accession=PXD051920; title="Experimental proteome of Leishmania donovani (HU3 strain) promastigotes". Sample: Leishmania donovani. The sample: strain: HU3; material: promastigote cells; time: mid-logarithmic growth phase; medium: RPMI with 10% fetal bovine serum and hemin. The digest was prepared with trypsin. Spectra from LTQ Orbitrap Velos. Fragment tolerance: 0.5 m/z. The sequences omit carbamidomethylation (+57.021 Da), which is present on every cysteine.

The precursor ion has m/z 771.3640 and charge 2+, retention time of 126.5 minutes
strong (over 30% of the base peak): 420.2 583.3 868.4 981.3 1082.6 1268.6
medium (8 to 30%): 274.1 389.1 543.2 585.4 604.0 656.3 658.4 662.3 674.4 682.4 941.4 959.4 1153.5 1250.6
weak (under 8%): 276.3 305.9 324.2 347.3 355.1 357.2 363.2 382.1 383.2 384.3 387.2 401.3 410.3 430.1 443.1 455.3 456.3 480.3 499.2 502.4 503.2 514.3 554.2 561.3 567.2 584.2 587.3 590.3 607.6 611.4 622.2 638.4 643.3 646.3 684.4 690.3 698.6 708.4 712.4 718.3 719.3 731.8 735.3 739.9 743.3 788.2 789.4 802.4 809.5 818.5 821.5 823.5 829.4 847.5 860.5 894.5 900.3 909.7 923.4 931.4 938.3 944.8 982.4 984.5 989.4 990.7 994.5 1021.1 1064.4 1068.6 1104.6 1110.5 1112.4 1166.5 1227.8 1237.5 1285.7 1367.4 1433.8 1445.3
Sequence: LCDATIDAVYGGMR [firm, 99%]
Modifications: only the fixed ones
Monoisotopic mass: 1540.7014 Da
Intensity explained: 61%
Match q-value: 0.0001
Precursor neutral mass: 1540.713 Da
Order taken from the database: L1-C2, G12-R14
Peaks accounted for: b(2) 274.1; y(3) 363.2; b(3) 389.1; y(4) 420.2; b(5)-H2O 543.2; b(5) 561.3; y(5) 583.3; y(5) M+1 584.2; a(6) 646.3; b(6)-H2O 656.3; b(6) 674.4; y(6) 682.4; b(7) 789.4; b(8) 860.5; y(8) 868.4; a(9) 931.4; b(9)-H2O 941.4; b(9) 959.4; y(9) 981.3; y(9) M+1 982.4; y(10) 1082.6; b(10)-H2O 1104.6; y(11) 1153.5; y(12)-H2O 1250.6; y(12) 1268.6